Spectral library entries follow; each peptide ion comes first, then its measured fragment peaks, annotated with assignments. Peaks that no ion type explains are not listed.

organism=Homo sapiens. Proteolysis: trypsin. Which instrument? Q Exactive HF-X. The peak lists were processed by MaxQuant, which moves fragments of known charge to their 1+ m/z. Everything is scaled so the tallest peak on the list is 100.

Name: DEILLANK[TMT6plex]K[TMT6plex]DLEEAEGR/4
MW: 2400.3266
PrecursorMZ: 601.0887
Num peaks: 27
102.055 14 imm(E)
112.087 5 imm(R-NH3)
158.093 9 y(1)-NH3
175.119 21 y(1)
199.181 21 int(IL-CO)
215.115 5 y(2)-NH3
217.083 71 a(2)
227.176 10 int(IL)
230.171 54 cleaved tag
232.141 36 y(2)
245.078 100 b(2)
330.167 5 a(3)
358.162 27 b(3)
432.221 15 y(4)
471.246 5 b(4)
561.265 9 y(5)
690.308 7 y(6)
803.392 22 y(7)
918.418 7 y(8)
944.595 4 int(NK[TMT6plex]K[TMT6plex]D)
1275.678 8 y(9)
1729.955 5 y(11)-NH3
1746.980 20 y(11)
1818.018 62 y(12)
1931.102 74 y(13)
2044.187 68 y(14)
2157.270 15 y(15)
Confidence in the match: confident, 99%